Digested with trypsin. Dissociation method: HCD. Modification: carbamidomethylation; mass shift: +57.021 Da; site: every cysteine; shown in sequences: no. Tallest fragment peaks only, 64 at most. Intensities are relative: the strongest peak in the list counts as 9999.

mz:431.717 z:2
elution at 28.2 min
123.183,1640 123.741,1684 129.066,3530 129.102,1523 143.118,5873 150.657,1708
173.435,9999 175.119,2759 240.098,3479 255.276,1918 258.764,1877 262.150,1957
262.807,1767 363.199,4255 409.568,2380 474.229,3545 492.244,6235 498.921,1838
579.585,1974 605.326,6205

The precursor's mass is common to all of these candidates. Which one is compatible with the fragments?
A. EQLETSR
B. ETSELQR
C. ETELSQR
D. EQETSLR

A; EQLETSR.

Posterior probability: 0.99
Ions assigned: 175.12 y1, 262.15 y2, 363.20 y3, 492.24 y4, 605.33 y5, 474.23 y4-18, 240.10 b2-18